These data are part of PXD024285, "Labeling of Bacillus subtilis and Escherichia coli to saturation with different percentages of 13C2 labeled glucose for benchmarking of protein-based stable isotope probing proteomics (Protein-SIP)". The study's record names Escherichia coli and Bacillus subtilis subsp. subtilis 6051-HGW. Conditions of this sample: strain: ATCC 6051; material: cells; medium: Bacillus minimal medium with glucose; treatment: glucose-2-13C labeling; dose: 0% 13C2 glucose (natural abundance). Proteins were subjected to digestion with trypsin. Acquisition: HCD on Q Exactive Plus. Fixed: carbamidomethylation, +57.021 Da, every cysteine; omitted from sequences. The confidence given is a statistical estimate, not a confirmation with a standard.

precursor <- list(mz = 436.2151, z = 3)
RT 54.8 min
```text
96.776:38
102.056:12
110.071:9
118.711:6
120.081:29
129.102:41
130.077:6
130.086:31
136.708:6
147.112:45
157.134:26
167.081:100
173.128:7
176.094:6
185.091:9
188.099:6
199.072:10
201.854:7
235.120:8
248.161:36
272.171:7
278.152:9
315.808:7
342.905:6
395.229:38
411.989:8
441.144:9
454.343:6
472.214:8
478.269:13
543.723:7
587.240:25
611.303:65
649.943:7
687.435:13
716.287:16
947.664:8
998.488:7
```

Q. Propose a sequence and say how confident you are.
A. REEGDEISLMK
Reliability: 99%

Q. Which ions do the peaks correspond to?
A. 147.112: y1+, 129.102: y1-H2O+, 130.086: y1-NH3+, 587.240: b5+, 716.287: b6+, 478.269: y4+, 102.056: immonium E, 278.152: y2+, 472.214: b4+

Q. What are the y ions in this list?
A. y1, y2 and y4.

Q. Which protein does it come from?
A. Vegetative protein 296 (sufC, P80866, Bacillus subtilis), residues 111 to 121.

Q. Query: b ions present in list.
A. b4, b5 and b6.

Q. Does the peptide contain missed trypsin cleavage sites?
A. Cleavage was missed after R1, for a total of 1.